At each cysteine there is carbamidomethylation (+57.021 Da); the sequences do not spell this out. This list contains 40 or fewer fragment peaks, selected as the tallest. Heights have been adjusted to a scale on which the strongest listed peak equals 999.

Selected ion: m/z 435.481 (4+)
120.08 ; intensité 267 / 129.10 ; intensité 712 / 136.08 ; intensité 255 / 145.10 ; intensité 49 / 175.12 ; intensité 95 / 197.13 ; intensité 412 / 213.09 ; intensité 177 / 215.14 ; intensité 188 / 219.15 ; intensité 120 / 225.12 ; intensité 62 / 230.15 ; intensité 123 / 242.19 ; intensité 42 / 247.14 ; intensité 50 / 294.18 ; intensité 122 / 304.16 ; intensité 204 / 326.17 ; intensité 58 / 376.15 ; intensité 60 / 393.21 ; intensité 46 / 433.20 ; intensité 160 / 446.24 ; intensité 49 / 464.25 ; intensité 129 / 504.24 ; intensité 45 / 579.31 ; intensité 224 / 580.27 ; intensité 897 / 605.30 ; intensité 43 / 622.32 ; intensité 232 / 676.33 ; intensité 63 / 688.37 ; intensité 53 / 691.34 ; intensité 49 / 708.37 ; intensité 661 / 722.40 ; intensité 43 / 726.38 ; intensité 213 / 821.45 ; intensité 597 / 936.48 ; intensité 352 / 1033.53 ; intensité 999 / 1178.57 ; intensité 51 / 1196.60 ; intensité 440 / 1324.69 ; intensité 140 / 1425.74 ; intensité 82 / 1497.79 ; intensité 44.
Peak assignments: 175.12 is y1 +R | 304.16 is y2 +E | 433.20 is y3 +E | 580.27 is y4 +F | 708.37 is y5 +K | 821.45 is y6 +I | 936.48 is y7 +D | 1033.53 is y8 +P | 1196.60 is y9 +Y | 1324.69 is y10 +K | 1425.74 is y11 +T | 691.34 is y5-17 | 225.12 is b2-18 | 688.37 is b6-18 | 215.14 is a2 | 213.09 is int(PD) | 230.15 is int(TK) | 242.19 is int(IK) | 326.17 is int(PDI) | 376.15 is int(YPD) | 464.25 is int(ATKY) | 504.24 is int(KYPD) | 120.08 is Imm-F | 136.08 is Imm-Y
Leading candidate: ELATKYPDIKFEER
Reliability: 99%
Runners-up: none
Calculated mass: 1737.8938 Da; Intensity explained: 71%; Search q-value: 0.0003; Organism: Trichoplusia ni; Measured neutral mass: 1737.895 Da; Residues the ladder does not order: E1-A3

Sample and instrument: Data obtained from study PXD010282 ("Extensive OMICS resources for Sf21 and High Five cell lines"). The study's record names Spodoptera frugiperda and Trichoplusia ni. Sample details: strain: High Five; material: cells; extract: tryptic peptides, high pH reversed-phase prefractionated; method: MaxQuant Andromeda peak list, HCD FTMS. Enzyme used for proteolysis: trypsin. Charge deconvolution was applied to those fragments whose charge was readable.